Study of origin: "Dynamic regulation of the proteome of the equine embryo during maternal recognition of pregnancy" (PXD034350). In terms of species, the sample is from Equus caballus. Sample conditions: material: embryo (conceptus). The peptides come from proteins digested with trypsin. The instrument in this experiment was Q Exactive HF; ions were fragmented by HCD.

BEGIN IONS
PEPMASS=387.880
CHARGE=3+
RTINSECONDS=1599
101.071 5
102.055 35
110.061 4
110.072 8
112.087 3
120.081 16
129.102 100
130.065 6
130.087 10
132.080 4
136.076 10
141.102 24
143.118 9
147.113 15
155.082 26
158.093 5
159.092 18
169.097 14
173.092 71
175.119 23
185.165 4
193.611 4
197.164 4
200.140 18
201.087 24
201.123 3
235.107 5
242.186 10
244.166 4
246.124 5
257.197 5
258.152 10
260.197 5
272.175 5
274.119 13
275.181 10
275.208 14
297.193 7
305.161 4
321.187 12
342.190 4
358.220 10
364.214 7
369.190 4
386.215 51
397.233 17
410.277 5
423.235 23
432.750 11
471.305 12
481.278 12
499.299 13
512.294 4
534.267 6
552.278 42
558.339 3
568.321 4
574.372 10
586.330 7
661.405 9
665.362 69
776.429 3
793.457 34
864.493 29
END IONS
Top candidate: AEPAKIETFR 99%
Mods: none
Elemental formula: C52H84N14O16
Share of listed intensity explained: 54%
Cleavages seen: 7 of 9
Observed mass: 1160.618 Da
Assigned peaks:
102.055,immonium E
112.087,immonium R-NH3
120.081,immonium F
141.102,internal PA-CO
158.093,y1-NH3
169.097,internal PA
173.092,a2
175.119,y1
200.140,internal AK
201.087,b2
242.186,internal KI
297.193,internal PAK
305.161,y2-NH3
321.187,y8(3+)
397.233,y6(2+)
410.277,internal PAKI
423.235,y3
432.750,y7(2+)
481.278,y8(2+)
534.267,y4-H2O
552.278,y4
665.362,y5
776.429,y6-NH3
793.457,y6
864.493,y7